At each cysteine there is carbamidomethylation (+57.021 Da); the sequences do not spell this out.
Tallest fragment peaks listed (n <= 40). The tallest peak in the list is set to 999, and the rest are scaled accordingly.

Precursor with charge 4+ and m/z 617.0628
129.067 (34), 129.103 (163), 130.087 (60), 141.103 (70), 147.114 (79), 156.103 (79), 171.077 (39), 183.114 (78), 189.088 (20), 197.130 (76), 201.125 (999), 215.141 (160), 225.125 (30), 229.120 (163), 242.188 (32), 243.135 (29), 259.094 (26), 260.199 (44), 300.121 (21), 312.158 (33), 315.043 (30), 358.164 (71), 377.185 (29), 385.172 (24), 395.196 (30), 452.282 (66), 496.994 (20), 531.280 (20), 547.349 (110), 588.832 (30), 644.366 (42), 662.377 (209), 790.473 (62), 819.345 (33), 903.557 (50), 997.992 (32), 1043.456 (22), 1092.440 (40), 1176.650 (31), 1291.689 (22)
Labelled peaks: y1 +K = 147.114; y2 +L = 260.199; y5 +SSL = 547.349; y6 +D = 662.377; y7 +K = 790.473; y8 +L = 903.557; y8 2+ = 452.282; y11 +TGD = 1176.650; y11 2+ = 588.832; y12 +D = 1291.689; y18 2+ = 997.992; b2 +DI = 229.120; b3 +E = 358.164; y1-H2O = 129.103; y1-NH3 = 130.087; y2-H2O = 242.188; y6-H2O = 644.366; a2 = 201.125; internal ST-H2O = 171.077; internal ST = 189.088; internal IE-CO = 215.141; internal IE-H2O = 225.125; internal IE = 243.135; internal EE = 259.094
Peptide call: DIEISTEEEKDTGDLKDSSLLK (firm, 99%)
Mods: none
Molecular formula: C103H173N25O44
Theoretical neutral mass: 2464.2068 Da
Intensity explained: 80%
Species: Homo sapiens
Observed mass: 2464.222 Da
Residues the ladder does not order: D1-I2, S5-K10, T12-D14, S18-L20

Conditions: This one is from Homo sapiens. Proteins were subjected to digestion with trypsin. Which fragmentation method? HCD.